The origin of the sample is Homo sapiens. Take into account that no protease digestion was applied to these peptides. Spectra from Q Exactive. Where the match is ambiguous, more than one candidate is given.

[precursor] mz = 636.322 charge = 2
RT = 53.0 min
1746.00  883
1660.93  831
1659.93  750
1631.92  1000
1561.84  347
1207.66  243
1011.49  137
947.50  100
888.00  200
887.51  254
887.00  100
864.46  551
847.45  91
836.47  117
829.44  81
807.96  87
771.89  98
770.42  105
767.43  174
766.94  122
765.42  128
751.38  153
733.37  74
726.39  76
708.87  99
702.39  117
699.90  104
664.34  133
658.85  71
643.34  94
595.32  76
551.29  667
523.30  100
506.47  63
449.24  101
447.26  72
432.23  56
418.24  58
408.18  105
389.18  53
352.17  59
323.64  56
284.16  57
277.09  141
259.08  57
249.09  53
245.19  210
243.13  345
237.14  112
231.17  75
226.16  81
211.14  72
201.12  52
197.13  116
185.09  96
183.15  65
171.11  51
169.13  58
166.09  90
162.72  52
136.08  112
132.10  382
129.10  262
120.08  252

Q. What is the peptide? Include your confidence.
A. KPQYFSIM[Oxidation]EL
Conf.: very high

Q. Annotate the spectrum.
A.
120.08: imm. F
132.10: y1
136.08: imm. Y
226.16: b2
243.13: y2-H2O
389.18: int PQY
408.18: y3
664.34: b5
733.37: b6-H2O
751.38: b6
836.47: a7
847.45: b7-NH3
864.46: b7
947.50: b8-CH4SO
1011.49: b8

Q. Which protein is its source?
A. Intermembrane lipid transfer protein VPS13A (VPS13A, Q96RL7), residues 292 to 301.

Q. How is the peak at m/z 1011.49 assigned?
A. For m/z 1011.49, the assignment is b8: the first 8 residues (KPQYFSIM), charge 1+.

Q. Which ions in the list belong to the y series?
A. y1 and y3.

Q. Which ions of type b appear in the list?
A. b2, b5, b6, b7 and b8.